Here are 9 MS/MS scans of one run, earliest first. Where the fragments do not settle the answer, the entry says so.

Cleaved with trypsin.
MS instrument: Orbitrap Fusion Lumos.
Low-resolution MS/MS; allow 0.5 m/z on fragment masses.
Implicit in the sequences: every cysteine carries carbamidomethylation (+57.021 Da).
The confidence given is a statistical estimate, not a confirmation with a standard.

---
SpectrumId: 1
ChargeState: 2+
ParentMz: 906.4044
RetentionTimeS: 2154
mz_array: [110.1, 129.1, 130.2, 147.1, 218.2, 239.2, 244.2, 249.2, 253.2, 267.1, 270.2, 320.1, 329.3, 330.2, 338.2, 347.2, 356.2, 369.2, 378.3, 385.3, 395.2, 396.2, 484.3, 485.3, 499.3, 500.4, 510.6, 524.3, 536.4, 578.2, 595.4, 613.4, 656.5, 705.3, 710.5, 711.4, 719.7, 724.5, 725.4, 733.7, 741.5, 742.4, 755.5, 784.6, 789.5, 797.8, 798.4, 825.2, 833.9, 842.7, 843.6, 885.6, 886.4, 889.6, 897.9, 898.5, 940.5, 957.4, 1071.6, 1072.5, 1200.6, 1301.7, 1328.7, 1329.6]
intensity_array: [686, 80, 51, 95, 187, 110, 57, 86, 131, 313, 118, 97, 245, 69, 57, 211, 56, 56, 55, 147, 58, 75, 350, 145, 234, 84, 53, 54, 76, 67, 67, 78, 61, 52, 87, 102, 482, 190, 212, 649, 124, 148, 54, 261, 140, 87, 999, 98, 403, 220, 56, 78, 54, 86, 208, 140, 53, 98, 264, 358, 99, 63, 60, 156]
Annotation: none
Sequences that fit: none found
Observed mass: 1810.794 Da

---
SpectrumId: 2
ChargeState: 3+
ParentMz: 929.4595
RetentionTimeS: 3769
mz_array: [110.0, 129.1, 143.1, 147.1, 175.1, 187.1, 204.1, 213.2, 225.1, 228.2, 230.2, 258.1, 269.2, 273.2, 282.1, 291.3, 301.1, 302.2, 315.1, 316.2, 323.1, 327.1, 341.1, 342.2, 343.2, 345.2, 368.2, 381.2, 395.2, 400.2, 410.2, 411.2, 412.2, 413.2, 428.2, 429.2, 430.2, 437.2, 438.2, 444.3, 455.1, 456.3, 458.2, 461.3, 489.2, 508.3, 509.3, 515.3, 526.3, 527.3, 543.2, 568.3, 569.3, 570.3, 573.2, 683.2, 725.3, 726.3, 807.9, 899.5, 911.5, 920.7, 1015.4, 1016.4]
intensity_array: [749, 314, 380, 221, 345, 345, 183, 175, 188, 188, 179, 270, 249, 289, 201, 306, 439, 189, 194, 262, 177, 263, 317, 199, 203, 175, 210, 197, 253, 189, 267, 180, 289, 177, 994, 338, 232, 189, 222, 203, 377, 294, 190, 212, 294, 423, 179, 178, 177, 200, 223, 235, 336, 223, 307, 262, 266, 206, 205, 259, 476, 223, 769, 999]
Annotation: none
Sequences that fit: not identified
Observed mass: 2785.357 Da

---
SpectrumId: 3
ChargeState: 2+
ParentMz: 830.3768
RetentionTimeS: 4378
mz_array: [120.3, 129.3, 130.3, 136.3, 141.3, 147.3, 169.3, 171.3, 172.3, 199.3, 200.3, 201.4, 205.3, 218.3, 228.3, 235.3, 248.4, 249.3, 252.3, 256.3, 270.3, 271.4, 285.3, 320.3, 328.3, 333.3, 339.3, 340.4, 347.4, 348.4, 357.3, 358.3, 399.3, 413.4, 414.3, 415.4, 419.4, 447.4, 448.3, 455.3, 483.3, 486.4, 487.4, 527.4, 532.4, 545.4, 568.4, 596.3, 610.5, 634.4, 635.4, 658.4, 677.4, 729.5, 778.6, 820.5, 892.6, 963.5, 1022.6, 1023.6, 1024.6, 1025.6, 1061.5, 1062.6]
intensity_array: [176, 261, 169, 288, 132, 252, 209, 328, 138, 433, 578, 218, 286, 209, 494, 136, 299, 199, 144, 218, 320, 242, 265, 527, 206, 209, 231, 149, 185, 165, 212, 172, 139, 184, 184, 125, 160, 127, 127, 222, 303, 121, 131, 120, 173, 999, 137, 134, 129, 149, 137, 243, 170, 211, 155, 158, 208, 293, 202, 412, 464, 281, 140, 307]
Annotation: 129.3 = y1-H2O; 136.3 = Imm-Y; 147.3 = y1; 200.3 = y2-H2O; 205.3 = b2; 218.3 = y2; 320.3 = b3; 333.3 = y3; 448.3 = y4; 455.3 = a4; 483.3 = b4; 527.4 = y5-H2O; 545.4 = y5; 568.4 = a5; 596.3 = b5; 658.4 = y6; 677.4 = b6-H2O; 729.5 = y7; 820.5 = prec-H2O²⁺; 892.6 = y8; 963.5 = y9; 1062.6 = y10
Sequences that fit:
#1 M(+15.99)GDYIVAYALPDDAQ isolated at M+2 (almost certain, 99%)
Theoretical neutral mass: 1656.7341 Da
Observed mass: 1658.739 Da (M+2 peak)

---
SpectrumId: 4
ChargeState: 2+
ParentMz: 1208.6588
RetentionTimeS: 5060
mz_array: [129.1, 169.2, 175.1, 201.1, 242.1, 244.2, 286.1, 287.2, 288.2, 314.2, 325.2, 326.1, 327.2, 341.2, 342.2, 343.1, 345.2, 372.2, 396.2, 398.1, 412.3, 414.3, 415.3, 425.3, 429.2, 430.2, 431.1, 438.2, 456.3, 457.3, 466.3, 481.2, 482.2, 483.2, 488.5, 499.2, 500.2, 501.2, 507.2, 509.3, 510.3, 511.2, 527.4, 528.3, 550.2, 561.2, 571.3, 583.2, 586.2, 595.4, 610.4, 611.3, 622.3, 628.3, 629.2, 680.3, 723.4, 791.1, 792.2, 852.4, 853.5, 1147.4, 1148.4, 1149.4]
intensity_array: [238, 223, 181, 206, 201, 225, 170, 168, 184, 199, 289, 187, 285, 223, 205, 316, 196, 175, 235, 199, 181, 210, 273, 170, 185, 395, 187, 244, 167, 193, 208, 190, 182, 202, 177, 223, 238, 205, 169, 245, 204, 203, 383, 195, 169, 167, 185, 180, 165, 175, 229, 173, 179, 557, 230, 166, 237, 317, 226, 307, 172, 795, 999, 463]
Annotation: 175.1 = y1; 242.1 = b2; 288.2 = y2; 325.2 = b3-H2O; 327.2 = y3-H2O; 343.1 = b3; 345.2 = y3; 396.2 = b4-H2O; 414.3 = b4; 595.4 = y5 or b6-H2O; 852.4 = y8-H2O; 853.5 = y8-H2O iso1; 1148.4 = b11; 1149.4 = b11 iso1
Sequences that fit:
#1 QLTAQAPVEPIVLGKMGSSYGIR isolated at M+1 (about even, 40%)
Observed mass: 2415.303 Da (M+1 peak)

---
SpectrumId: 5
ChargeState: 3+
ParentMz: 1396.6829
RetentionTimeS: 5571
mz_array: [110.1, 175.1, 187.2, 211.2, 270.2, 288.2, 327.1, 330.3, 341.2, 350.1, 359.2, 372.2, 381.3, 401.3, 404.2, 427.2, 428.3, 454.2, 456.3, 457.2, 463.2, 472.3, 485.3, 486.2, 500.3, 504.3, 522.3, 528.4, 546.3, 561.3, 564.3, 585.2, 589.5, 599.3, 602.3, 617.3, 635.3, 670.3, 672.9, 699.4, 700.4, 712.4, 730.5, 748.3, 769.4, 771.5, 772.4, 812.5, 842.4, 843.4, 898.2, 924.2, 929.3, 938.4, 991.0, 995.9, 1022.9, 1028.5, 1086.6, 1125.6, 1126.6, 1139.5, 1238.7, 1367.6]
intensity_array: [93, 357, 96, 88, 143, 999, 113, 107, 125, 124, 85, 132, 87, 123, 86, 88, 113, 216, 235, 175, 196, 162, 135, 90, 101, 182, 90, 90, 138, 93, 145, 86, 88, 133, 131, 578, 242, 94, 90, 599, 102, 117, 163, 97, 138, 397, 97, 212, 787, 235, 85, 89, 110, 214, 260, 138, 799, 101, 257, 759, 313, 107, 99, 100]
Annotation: 110.1 = Imm-H; 175.1 = y1; 270.2 = b2; 288.2 = y2; 327.1 = b3; 456.3 = b4; 504.3 = y4; 561.3 = y5; 699.4 = y13²⁺; 712.4 = y20³⁺; 769.4 = b7; 771.5 = y7; 772.4 = y7 iso1; 812.5 = y15²⁺; 842.4 = y8; 843.4 = y8 iso1
Sequences that fit:
#1 LRGEPSEGMLCSFSELGISDDHSGIIELPTDAPIGTDIR isolated at M+3 (highly likely, 90%)
Theoretical neutral mass: 4184.0042 Da
Observed mass: 4187.027 Da (M+3 peak)

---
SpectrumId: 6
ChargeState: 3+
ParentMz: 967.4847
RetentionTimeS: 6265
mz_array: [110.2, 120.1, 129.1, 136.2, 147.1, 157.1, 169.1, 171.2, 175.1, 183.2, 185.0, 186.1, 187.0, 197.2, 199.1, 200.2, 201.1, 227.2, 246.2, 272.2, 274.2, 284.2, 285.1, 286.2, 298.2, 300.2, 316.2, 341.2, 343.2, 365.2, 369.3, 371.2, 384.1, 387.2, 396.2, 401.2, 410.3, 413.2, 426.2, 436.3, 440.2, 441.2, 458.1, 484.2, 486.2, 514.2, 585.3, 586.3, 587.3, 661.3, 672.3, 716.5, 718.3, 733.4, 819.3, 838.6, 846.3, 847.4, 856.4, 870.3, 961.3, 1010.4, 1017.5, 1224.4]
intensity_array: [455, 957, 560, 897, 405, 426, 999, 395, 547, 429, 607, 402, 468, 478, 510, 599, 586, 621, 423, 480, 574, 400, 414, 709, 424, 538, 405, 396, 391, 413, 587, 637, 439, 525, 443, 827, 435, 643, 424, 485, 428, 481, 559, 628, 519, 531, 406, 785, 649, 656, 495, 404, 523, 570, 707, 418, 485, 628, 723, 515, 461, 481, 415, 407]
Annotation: 110.2 = Imm-H; 120.1 = Imm-F; 136.2 = Imm-Y; 157.1 = a2 or y1-H2O; 175.1 = y1; 185.0 = b2; 401.2 = y3; 514.2 = y4; 585.3 = y5; 661.3 = b6; 672.3 = y6; 819.3 = y15²⁺; 847.4 = b16²⁺; 856.4 = y8
Sequences that fit:
#1 PSHPEIPGVEYGIDSDGFFALSALPER (more likely than not, 80%)
Observed mass: 2899.432 Da

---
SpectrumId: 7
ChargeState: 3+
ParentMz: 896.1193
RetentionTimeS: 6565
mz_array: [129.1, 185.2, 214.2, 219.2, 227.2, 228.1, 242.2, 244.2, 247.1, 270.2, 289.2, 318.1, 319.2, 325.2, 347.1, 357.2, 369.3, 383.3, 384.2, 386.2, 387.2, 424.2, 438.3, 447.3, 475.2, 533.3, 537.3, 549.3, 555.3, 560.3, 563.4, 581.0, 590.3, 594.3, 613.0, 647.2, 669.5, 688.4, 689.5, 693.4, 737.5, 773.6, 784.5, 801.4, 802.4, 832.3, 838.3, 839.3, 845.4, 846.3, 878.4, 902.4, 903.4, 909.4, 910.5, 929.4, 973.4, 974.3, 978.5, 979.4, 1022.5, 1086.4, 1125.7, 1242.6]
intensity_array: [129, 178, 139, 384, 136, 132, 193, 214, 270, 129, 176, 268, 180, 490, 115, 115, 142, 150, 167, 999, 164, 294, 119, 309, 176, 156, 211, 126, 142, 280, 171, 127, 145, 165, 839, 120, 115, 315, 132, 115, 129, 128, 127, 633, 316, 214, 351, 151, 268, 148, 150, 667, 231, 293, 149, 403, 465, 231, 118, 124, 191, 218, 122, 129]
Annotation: 214.2 = y2-H2O; 219.2 = a2; 247.1 = b2; 289.2 = y3; 318.1 = b3; 386.2 = y4; 387.2 = y4 iso1; 447.3 = b4; 549.3 = y5; 560.3 = b5; 613.0 = b11²⁺; 669.5 = b12²⁺; 688.4 = b6; 689.5 = b6 iso1; 801.4 = b7; 802.4 = b7 iso1; 838.3 = y16²⁺; 1125.7 = b10
Sequences that fit:
#1 M(+15.99)VAELQLPINVIGVLAGCENM(+31.99)PGGR (highly likely, 85%)
Theoretical neutral mass: 2685.3288 Da
Observed mass: 2685.336 Da

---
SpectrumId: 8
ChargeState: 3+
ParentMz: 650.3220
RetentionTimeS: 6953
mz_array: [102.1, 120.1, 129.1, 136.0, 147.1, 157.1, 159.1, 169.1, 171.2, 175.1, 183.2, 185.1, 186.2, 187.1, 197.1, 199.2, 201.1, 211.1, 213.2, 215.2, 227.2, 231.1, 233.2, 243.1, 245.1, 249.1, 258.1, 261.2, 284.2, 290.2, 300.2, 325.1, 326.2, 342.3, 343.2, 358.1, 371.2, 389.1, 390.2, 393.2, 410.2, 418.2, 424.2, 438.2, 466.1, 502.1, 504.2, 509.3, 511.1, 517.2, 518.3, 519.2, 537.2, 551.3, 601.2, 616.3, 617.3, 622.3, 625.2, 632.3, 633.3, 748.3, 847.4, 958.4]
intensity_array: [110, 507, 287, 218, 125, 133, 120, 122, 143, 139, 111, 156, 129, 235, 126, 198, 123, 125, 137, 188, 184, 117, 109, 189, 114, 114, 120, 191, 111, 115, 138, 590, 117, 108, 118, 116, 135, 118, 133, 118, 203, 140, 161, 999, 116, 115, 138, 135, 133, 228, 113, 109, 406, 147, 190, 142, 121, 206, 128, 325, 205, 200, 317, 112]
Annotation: 157.1 = y1-H2O; 159.1 = a2; 169.1 = b2-H2O; 175.1 = y1; 187.1 = b2; 258.1 = b3; 389.1 = y3-NH3; 504.2 = b5; 517.2 = y9²⁺; 616.3 = y5-H2O; 622.3 = b12²⁺
Sequences that fit:
#1 ADADMVRVGATRADLCAR isolated at M+1 (more likely than not, 65%)
Observed mass: 1947.944 Da (M+1 peak)

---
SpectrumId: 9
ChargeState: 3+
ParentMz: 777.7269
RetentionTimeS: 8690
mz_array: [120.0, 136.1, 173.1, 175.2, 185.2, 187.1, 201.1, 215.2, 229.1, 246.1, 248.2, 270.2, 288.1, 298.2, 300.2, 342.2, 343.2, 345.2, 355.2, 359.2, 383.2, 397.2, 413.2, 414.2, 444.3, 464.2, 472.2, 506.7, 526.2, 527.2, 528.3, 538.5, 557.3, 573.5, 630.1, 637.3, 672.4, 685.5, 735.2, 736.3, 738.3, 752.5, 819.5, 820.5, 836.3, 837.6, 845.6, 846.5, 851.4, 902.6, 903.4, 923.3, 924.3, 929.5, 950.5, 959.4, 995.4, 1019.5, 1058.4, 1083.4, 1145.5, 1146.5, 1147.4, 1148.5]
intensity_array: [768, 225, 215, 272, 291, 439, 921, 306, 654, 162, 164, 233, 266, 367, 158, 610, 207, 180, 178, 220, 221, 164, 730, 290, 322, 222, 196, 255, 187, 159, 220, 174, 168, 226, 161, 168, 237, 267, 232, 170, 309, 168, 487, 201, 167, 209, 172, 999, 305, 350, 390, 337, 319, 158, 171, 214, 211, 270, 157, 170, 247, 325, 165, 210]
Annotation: 120.0 = Imm-F; 201.1 = a2; 229.1 = b2; 342.2 = b3; 413.2 = b4; 630.1 = y12²⁺; 819.5 = y8; 820.5 = y8 iso1; 902.6 = y16²⁺; 959.4 = b8 or y17²⁺; 995.4 = y18²⁺
Sequences that fit:
#1 DLLANEFRLNNPNGGSDGWLK isolated at M+1 (about even, 55%)
Observed mass: 2330.159 Da (M+1 peak)